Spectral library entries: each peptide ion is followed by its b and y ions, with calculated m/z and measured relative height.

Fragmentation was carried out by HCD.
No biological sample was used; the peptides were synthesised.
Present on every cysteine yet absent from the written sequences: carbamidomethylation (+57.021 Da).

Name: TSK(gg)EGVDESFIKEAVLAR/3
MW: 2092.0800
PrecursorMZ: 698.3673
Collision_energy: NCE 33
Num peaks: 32
175.119 14 y1
189.087 9 b2
246.156 6 y2
359.240 10 y3
393.745 17 y7++
431.225 16 b3
450.287 5 y8++
458.309 13 y4
523.821 6 y9++
524.233 2 b9++
529.346 33 y5
560.267 6 b4
567.338 16 y10++
631.859 20 y11++
658.388 73 y6
689.372 31 y12++
716.357 4 b6
738.906 10 y13++
767.417 100 y14++
786.483 89 y7
831.384 2 b7
831.938 76 y15++
899.567 34 y8
924.473 5 b16++
953.007 13 y16++
996.523 4 y17++
1046.636 15 y9
1133.668 19 y10
1194.527 2 b10
1262.710 6 y11
1377.737 13 y12
1533.827 4 y14

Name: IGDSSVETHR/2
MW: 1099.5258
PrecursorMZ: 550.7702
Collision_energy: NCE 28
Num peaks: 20
171.113 20 b2
175.119 13 y1
286.140 26 b3
312.178 10 y2
364.688 4 y6++
373.172 11 b4
408.204 29 y7++
413.226 25 y3
460.204 3 b5
465.717 46 y8++
494.228 100 y9++
542.268 72 y4
559.272 3 b6
641.337 37 y5
688.315 2 b7
728.369 43 y6
815.401 38 y7
926.421 5 b9
930.428 36 y8
987.449 72 y9

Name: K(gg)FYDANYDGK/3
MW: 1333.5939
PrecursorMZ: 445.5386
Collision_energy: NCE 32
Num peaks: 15
147.113 26 y1
204.134 100 y2
241.616 4 y4++
319.161 60 y3
334.656 3 b4++
390.214 58 b2
482.225 68 y4
553.277 30 b3
596.267 55 y5
667.305 33 y6
668.304 48 b4
739.341 16 b5
782.332 38 y7
853.384 4 b6
945.395 8 y8

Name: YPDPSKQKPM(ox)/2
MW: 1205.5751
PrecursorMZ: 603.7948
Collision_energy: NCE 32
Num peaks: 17
166.053 17 y1
261.123 13 b2
263.106 54 y2
367.697 5 y6++
376.150 35 b3
391.201 12 y3
416.223 100 y7++
473.737 24 y8++
519.260 14 y4
521.272 9 b9++
522.263 56 y9++
647.354 8 y5
688.330 6 b6
734.387 12 y6
831.439 65 y7
944.484 13 b8
946.466 22 y8

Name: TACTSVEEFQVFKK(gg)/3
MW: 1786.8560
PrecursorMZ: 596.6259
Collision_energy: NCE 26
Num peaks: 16
173.092 53 b2
261.156 63 y1
333.123 13 b3
389.251 37 y2
455.761 17 y6++
536.319 100 y3
635.388 89 y4
728.378 31 y11++
749.313 14 b7
763.446 46 y5
808.393 75 y12++
878.356 47 b8
910.515 29 y6
1039.557 14 y7
1153.483 15 b10
1168.600 14 y8

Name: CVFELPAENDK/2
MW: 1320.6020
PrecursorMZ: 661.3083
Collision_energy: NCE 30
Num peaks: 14
147.113 4 y1
260.106 53 b2
262.140 2 y2
376.183 11 y3
407.175 15 b3
505.225 7 y4
536.217 17 b4
576.262 5 y5
649.301 3 b5
673.315 100 y6
786.399 31 y7
915.442 22 y8
1062.510 76 y9
1161.579 2 y10

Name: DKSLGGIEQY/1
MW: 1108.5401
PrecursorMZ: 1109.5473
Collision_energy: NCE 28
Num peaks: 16
182.081 5 y1
244.129 8 b2
310.140 23 y2
331.161 7 b3
439.182 12 y3
444.245 13 b4
501.267 14 b5
558.288 27 b6
609.288 6 y5
666.309 26 y6
671.372 100 b7
779.393 26 y7
800.415 86 b8
866.425 25 y8
928.473 86 b9
994.520 26 y9

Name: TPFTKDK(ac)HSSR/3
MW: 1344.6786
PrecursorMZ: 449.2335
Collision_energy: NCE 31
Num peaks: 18
175.119 7 y1
199.108 11 b2
243.625 9 y4++
262.151 8 y2
328.677 39 y5++
346.176 6 b3
349.183 33 y3
386.191 7 y6++
450.238 37 y7++
486.242 23 y4
500.762 88 y8++
574.296 100 y9++
622.823 22 y10++
656.347 14 y5
690.346 2 b6
771.374 25 y6
899.469 8 y7
1000.517 5 y8

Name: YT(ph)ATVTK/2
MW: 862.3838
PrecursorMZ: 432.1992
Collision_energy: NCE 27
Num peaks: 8
147.113 38 y1
248.160 58 y2
345.085 17 b2
347.229 22 y3
448.277 42 y4
517.169 4 b4
519.314 100 y5
700.328 19 y6

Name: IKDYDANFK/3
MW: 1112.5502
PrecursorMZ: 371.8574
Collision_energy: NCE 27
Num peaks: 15
147.113 55 y1
240.134 4 y4++
242.186 13 b2
294.181 77 y2
318.155 16 b5++
357.213 20 b3
408.224 72 y3
479.261 100 y4
500.740 99 y8++
520.277 11 b4
594.288 40 y5
635.304 33 b5
706.341 5 b6
757.352 27 y6
872.378 56 y7

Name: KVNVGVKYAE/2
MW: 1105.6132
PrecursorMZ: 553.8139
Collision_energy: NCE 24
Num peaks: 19
148.060 28 y1
219.098 43 y2
228.171 27 b2
342.214 10 b3
382.161 26 y3
441.282 29 b4
444.769 40 b8++
480.287 100 b9++
498.303 7 b5
510.256 35 y4
597.372 45 b6
609.324 6 y5
666.346 50 y6
725.467 33 b7
765.414 14 y7
879.457 58 y8
888.530 17 b8
959.567 7 b9
978.525 35 y9

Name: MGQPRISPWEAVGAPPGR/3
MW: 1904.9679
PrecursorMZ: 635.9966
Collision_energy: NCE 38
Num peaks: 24
175.119 21 y1
189.069 3 b2
213.627 2 y4++
317.128 9 b3
329.193 9 y3
426.246 45 y4
434.229 3 b8++
497.283 13 y5
527.269 3 b9++
554.305 100 y6
570.282 3 b5
591.790 11 b10++
627.308 3 b11++
653.373 18 y7
683.366 3 b6
724.410 19 y8
770.398 22 b7
795.431 3 y15++
853.453 3 y9
866.435 13 b17++
867.451 6 b8
1053.530 22 b9
1182.572 13 b10
1253.609 5 b11